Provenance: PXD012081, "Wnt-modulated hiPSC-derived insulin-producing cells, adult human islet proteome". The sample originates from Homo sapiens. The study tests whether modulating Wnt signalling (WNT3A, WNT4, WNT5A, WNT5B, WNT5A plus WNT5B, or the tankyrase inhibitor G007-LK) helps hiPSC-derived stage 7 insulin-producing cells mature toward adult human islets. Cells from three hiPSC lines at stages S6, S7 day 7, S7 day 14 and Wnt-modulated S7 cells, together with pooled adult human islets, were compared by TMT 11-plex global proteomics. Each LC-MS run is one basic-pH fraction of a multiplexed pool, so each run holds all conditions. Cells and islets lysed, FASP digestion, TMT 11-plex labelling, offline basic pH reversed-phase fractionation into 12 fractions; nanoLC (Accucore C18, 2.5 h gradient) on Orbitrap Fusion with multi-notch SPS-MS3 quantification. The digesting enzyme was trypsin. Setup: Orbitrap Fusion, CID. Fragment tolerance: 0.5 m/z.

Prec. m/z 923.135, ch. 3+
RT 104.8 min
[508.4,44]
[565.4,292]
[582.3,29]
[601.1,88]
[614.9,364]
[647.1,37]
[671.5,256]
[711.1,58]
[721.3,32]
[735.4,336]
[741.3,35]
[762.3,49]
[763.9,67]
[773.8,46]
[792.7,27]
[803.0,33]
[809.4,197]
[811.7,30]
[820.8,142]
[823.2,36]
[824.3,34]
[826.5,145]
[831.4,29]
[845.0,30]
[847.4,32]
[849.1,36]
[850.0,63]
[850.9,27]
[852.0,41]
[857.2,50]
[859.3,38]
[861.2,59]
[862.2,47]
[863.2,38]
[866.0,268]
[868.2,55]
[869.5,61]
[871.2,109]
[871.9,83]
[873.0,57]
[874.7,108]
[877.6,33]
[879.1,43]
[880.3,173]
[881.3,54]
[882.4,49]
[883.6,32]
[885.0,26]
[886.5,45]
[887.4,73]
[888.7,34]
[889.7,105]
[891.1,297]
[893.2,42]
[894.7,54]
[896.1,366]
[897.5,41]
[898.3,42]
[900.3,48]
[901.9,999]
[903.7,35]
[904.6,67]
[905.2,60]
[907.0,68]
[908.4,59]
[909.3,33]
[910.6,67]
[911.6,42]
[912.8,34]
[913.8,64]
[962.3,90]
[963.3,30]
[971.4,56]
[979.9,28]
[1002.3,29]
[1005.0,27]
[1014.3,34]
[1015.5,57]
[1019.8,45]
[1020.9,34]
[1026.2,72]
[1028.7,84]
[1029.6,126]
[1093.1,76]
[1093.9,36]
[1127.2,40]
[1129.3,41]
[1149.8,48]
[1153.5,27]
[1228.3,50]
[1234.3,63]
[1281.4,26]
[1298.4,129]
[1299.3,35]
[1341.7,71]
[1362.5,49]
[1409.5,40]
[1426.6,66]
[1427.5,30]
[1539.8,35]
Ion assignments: y(4) at 582.3, y(5) at 711.1, y(6) at 826.5, y(11) at 1298.4, y(12) at 1426.6, b(7) at 1015.5, b(8) 2+ at 565.4, b(9) 2+ at 614.9, b(10) at 1341.7, b(10) 2+ at 671.5, b(11) 2+ at 735.4, b(13) 2+ at 820.8, b(14) 2+ at 871.2, b(16)-H2O 2+ at 962.3, y(11) isotope at 1299.3, y(12) isotope at 1427.5
Peptide candidates: {"[TMT6plex]-RSSNEVLNVIQGNTTVDELM[Oxidation]M[Oxidation]R": 0.99}
Mods: a TMT 6/10/11-plex tag on the N-terminus, oxidation on M20 and oxidation on M21
Calculated monoisotopic mass: 2766.3843 Da
Bond coverage: 10 of 21
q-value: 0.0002
From protein: FAS-associated factor 1 (FAF1, Q9UNN5)
Species: Homo sapiens
Neutral mass: 2766.383 Da